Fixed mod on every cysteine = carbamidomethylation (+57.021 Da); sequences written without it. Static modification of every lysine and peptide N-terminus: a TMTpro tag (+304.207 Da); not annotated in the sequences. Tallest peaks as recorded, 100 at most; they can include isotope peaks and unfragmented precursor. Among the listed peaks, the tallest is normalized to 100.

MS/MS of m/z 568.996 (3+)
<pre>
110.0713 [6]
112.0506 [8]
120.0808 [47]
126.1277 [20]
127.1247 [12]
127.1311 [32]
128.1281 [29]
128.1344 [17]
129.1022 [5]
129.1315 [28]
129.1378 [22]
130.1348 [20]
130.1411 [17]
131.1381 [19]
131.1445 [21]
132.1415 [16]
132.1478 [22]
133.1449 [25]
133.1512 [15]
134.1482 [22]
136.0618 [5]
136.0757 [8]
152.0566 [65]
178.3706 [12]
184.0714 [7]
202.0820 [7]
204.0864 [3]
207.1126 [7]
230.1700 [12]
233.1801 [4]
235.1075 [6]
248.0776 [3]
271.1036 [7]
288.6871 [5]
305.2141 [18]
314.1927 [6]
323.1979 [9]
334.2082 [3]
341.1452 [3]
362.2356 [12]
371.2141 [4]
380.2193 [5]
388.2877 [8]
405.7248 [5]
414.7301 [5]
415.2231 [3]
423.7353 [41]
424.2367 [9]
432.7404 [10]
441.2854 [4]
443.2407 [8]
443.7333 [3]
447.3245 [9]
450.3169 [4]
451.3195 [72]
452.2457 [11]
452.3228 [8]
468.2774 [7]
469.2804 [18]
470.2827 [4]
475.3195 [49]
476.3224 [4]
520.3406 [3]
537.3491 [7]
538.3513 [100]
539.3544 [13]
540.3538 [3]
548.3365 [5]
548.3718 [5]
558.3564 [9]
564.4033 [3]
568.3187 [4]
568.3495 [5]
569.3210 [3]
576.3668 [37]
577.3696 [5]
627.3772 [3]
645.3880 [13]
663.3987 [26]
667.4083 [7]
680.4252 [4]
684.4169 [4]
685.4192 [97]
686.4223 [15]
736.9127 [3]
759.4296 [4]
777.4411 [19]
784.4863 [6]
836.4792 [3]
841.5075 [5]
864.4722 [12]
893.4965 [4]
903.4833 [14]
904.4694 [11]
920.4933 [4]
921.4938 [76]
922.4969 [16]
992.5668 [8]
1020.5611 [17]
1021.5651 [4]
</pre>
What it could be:
1) GITSNSGVFSK: 0.99
Modifications: only the fixed ones; Elemental formula: C63[13C]14H127N15[15N]4O23; Calculated mass: 1703.9703 Da; Matched intensity: 76%; Backbone bonds with an ion: 10 of 10; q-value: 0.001; From protein: Protein disulfide-isomerase (P4hb, P09103); Protein's organism: Mus musculus; Measured neutral mass: 1703.966 Da; Termini: one end was not made by the enzyme; Stretches of unproven order: none
What each peak is: 120.0808 = Imm-F | 126.1277 = tag reporter | 127.1247 = tag reporter | 127.1311 = tag reporter | 128.1281 = tag reporter | 128.1344 = tag reporter | 129.1315 = tag reporter | 129.1378 = tag reporter | 130.1348 = tag reporter | 130.1411 = tag reporter | 131.1381 = tag reporter | 131.1445 = tag reporter | 132.1415 = tag reporter | 132.1478 = tag reporter | 133.1449 = tag reporter | 133.1512 = tag reporter | 134.1482 = tag reporter | 184.0714 = internal SN-18 | 202.0820 = internal SN | 207.1126 = internal FS-28 | 235.1075 = internal FS | 305.2141 = tag ion | 334.2082 = y3-18(2+) | 362.2356 = b1 | 447.3245 = a2 | 451.3195 = y1 | 452.3228 = y1 isotope | 475.3195 = b2 | 476.3224 = b2 isotope | 520.3406 = y2-18 | 538.3513 = y2 | 539.3544 = y2 isotope | 540.3538 = y2 2nd isotope | 548.3718 = a3 | 558.3564 = b3-18 | 576.3668 = b3 | 577.3696 = b3 isotope | 645.3880 = b4-18 | 663.3987 = b4 | 667.4083 = y3-18 | 685.4192 = y3 | 686.4223 = y3 isotope | 759.4296 = b5-18 | 777.4411 = b5 | 784.4863 = y4 | 836.4792 = a6 | 841.5075 = y5 | 864.4722 = b6 | 893.4965 = a7 | 903.4833 = b7-18 | 904.4694 = b7-17 | 921.4938 = b7 | 922.4969 = b7 isotope | 992.5668 = a8 | 1020.5611 = b8 | 1021.5651 = b8 isotope

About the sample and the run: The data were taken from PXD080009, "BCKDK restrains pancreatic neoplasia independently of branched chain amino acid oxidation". Source species: Mus musculus. Recorded for this sample: material: pancreas tissue; extract: phosphopeptide enrichment (Fe-NTA). Digest: trypsin. Mass spectrometer Orbitrap Fusion Lumos, fragmentation HCD.